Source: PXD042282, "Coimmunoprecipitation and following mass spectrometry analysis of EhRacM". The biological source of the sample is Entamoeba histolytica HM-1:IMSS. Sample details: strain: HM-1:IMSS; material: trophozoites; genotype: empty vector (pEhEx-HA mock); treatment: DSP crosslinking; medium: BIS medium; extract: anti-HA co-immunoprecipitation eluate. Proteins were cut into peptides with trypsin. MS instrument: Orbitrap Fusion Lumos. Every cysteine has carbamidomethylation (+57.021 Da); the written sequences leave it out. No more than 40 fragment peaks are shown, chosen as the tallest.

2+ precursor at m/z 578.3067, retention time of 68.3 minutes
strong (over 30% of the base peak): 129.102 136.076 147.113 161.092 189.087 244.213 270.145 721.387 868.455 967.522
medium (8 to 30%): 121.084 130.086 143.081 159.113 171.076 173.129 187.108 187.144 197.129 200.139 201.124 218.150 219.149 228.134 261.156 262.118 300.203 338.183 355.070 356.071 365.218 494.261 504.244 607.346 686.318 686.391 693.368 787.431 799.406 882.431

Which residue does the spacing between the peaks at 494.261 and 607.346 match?
The difference is 113.085, which corresponds to leucine or isoleucine (L/I), residue mass 113.084.

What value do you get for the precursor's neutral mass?
Subtract 1.00728 from the m/z and multiply the result by 2: 1154.599 Da.

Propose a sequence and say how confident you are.
TSVFNIEFAK, 99%

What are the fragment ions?
129.102,y1-H2O
130.086,y1-NH3
147.113,y1
159.113,internal SV-CO
161.092,a2
171.076,b2-H2O
187.108,internal SV
189.087,b2
200.139,y2-H2O
201.124,y2-NH3
218.150,y2
228.134,internal NI
262.118,internal FN
270.145,b3-H2O
365.218,y3
494.261,y4
504.244,internal FNIE
607.346,y5
721.387,y6
868.455,y7
967.522,y8

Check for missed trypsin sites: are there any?
Zero missed sites.